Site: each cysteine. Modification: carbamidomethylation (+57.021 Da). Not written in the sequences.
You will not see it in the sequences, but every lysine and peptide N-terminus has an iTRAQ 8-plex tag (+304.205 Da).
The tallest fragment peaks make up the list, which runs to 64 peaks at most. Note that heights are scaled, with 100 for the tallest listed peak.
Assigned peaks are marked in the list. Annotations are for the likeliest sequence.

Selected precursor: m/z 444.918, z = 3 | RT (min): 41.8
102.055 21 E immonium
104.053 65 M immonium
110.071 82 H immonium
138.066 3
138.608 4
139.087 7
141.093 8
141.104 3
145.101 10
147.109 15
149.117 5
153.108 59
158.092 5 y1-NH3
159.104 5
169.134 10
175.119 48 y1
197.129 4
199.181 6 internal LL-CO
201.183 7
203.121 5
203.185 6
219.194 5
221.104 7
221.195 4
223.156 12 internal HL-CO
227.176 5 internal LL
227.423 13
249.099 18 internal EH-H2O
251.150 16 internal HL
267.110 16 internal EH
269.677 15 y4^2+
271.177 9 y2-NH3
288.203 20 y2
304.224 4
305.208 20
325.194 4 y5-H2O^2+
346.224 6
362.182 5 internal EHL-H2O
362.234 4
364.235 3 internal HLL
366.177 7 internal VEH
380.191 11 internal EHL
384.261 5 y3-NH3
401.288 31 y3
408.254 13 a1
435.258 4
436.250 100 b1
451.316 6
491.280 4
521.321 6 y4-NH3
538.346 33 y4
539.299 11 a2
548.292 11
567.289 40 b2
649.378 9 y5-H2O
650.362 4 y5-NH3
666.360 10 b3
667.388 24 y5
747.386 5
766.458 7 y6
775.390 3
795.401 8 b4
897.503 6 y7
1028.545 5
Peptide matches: {"MMVEHLLR": "very high"}
Formula: C51[13C]7H101N16[15N]O14S2
Theoretical neutral mass: 1331.7361 Da
Matched intensity: 73%
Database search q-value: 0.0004
Protein: E3 ubiquitin-protein transferase MAEA (MAEA, A0A452G522)
Protein positions: 128-135
Species: Capra hircus
Measured neutral mass: 1331.732 Da

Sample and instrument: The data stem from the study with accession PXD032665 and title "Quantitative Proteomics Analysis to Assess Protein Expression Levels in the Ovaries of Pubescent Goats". Species of origin: Capra hircus. Conditions of this sample: strain: Anhui white goat; material: ovary; itraq mix: prepubertal and pubertal ovaries. Cleaved with trypsin. Data were collected on Q Exactive HF.